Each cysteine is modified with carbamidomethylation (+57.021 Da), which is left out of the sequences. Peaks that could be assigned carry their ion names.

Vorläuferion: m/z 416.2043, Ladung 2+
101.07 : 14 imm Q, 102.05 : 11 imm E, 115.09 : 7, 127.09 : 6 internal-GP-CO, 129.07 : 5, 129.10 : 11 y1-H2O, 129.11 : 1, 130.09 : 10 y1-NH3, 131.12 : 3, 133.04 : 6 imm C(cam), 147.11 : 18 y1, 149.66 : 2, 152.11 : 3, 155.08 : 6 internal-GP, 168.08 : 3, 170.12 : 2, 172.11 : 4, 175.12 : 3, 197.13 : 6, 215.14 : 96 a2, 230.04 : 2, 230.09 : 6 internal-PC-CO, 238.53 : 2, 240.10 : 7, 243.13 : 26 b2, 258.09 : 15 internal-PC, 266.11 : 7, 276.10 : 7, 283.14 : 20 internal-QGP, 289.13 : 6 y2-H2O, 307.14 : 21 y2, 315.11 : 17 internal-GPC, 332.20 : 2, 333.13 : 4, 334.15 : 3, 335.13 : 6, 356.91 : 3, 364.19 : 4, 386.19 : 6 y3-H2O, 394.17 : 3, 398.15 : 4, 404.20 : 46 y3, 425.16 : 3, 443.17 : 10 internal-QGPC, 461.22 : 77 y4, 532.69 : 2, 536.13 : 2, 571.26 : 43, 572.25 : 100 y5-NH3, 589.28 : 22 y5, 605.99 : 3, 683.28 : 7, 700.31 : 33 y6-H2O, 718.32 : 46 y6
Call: LEQGPCK [confident]
PTMs: only the fixed ones
Chemical formula: C34H58N10O12S
Monoisotopic mass: 830.3956 Da
Matched intensity: 80%
Backbone bonds with an ion: 6 of 6
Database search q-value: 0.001
Residues whose order the peaks leave open: none

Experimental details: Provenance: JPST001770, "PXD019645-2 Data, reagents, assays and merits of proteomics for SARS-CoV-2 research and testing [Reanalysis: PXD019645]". The protease used was trypsin. MS used: Orbitrap Fusion Lumos.